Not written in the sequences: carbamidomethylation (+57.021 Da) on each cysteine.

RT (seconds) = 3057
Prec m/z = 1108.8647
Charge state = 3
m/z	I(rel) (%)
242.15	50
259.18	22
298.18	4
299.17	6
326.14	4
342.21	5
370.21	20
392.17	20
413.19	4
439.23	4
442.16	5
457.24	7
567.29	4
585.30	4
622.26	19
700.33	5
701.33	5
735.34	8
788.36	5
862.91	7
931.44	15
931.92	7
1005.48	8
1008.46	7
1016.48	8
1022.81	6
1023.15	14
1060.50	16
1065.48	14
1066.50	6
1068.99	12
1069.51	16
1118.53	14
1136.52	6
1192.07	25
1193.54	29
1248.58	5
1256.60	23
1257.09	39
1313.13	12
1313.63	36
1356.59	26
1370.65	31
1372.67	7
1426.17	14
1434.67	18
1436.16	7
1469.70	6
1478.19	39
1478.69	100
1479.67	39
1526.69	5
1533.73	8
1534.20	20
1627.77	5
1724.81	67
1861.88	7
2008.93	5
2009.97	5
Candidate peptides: {"AGLQSQDLEFVQFHPTGIYGAGCLITEGCR": "confident"}
Molecular formula: C145H222N40O46S2
Monoisotopic mass: 3323.5703 Da
Mass error: +0.6 ppm
Intensity explained: 79%
Protein match: Succinate dehydrogenase [ubiquinone] flavoprotein subunit, mitochondrial (NEZAVI_LOCUS15166, A0A9P0HTJ2)
Location: 279-308
Measured neutral mass: 3323.572 Da
Residues the ladder does not order: A1-L3, C23-L24, T26-E27, G28-R30
Peak identities: 1478.69 (y26++ isotope), 1724.81 (y16), 242.15 (b3), 1257.09 (y22++ isotope), 1478.19 (y26++), 1313.63 (y23++ isotope), 1370.65 (y24++), 1193.54 (y11), 1356.59 (y12), 1192.07 (y21++), 1256.60 (y22++), 392.17 (y3), 370.21 (b4), 622.26 (y5), 1434.67 (y25++), 1060.50 (y19-NH3++), 931.44 (y17++), 1426.17 (y25-NH3++), 1065.48 (y9), 1118.53 (y20++), 1313.13 (y23++), 1068.99 (y19++), 735.34 (y6), 457.24 (b5), 1861.88 (y17), 1008.46 (y8), 862.91 (y16++), 1469.70 (y13), 299.17 (int. GLQ), 1136.52 (y10), 1526.69 (y14), 1627.77 (y15), 2008.93 (y18), 700.33 (b7), 342.21 (a4), 585.30 (b6), 567.29 (b6-H2O), 413.19 (int. QFH), 439.23 (b5-H2O)

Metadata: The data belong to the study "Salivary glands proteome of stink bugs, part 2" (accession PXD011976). Material from Nezara viridula was analysed. Salivary gland proteomes of two phytophagous stink bugs, the invasive brown marmorated stink bug and the native southern green stink bug, were characterised by LC-MS/MS to compare salivary protein functions relevant to plant-insect interactions. This part of the dataset holds the southern green stink bug sample. Salivary glands from four mature females dissected, crushed and sonicated in extraction buffer; reduced, alkylated, cleaned up with a 2D Clean-Up Kit, digested in solution with trypsin; LC-MS/MS on Q Exactive Plus, positive ion mode. The sample: material: salivary glands; sex and stage: mature female; extract: soluble protein extract, trypsin digest. The digestion used trypsin. The instrument was Q Exactive Plus.